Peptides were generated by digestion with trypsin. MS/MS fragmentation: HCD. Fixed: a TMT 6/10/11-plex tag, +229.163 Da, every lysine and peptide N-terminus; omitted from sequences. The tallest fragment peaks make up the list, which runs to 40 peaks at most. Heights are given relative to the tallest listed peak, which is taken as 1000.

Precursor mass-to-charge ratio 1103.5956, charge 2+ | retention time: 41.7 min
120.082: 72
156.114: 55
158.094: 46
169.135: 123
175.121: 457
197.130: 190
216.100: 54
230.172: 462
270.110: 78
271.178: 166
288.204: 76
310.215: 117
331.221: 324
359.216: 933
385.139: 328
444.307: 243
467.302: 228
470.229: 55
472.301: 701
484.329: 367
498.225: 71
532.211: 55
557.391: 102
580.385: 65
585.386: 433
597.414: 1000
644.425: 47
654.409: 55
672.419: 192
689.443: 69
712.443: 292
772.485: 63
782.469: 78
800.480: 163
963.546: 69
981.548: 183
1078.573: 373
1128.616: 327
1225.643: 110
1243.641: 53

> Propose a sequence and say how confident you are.
- ELLSQYDFPGDDIPVIR [0.99]

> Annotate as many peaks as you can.
y1 at 175.12, y2 at 288.20, y4 at 484.33, y5 at 597.41, y6 at 712.44, y9 at 981.55, y10 at 1128.62, y11 at 1243.64, b1 at 359.22, b2 at 472.30, b3 at 585.39, b4 at 672.42, b5 at 800.48, b6 at 963.55, b7 at 1078.57, b8 at 1225.64, y1-17 at 158.09, y2-17 at 271.18, y4-17 at 467.30, y5-17 at 580.39, b4-18 at 654.41, b5-18 at 782.47, a1 at 331.22, a2 at 444.31, a3 at 557.39, a4 at 644.43, a5 at 772.49, internal-PV-28 at 169.14, internal-PV at 197.13, internal-SQ at 216.10, internal-PGD at 270.11, internal-IPV at 310.22, internal-PGDD at 385.14, internal-PGDDI at 498.23, immonium F at 120.08, whole tag at 230.17

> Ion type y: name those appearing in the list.
y1, y2, y4, y5, y6, y9, y10 and y11.